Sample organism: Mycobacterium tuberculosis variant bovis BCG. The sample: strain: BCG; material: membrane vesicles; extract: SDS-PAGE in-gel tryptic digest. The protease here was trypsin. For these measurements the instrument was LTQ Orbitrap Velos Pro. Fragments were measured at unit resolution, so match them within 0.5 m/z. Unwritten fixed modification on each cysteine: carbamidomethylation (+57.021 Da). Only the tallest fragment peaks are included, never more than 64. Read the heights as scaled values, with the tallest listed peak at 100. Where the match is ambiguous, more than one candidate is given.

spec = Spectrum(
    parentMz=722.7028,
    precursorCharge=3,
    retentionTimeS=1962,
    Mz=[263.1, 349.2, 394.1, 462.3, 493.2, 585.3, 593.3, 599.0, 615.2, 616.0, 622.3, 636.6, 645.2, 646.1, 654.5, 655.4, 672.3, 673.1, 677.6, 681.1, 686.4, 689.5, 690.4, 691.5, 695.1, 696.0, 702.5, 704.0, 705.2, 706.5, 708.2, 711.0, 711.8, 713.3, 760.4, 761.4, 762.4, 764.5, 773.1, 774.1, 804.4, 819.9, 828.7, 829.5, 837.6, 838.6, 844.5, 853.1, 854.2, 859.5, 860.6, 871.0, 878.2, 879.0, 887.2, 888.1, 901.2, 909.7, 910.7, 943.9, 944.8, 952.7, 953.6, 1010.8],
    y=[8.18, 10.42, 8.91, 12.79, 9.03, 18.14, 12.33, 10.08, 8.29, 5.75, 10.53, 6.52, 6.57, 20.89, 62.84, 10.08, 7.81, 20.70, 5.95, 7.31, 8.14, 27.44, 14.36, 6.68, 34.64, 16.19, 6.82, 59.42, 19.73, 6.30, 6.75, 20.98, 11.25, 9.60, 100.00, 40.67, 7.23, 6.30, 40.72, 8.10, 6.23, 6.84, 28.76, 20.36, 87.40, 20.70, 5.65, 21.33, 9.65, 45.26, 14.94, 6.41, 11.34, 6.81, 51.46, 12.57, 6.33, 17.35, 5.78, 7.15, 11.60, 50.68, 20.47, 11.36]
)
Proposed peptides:
1) FDMVETVDKNQVANIISDK (0.90)
Mods: none | Chemical formula: C93H152N24O33S | Monoisotopic mass: 2165.0674 Da | Precursor mass error: +8.8 ppm | Bonds covered: 11 of 18 | Observed mass: 2165.087 Da
Ion assignments:
* 263.1 = b2
* 349.2 = y3
* 394.1 = b3
* 462.3 = y4
* 493.2 = b4
* 622.3 = b5
* 654.5 = b11++
* 672.3 = y6-NH3
* 673.1 = y12++
* 689.5 = y6
* 690.4 = y6 M+1
* 695.1 = b12-H2O++
* 704.0 = b12++
* 760.4 = y7
* 761.4 = y7 M+1
* 773.1 = y14++
* 804.4 = b7-H2O
* 837.6 = y15++
* 853.1 = b15++
* 859.5 = y8
* 860.6 = y8 M+1
* 887.2 = y16++
* 909.7 = b16++
* 952.7 = y17++
* 1010.8 = b18++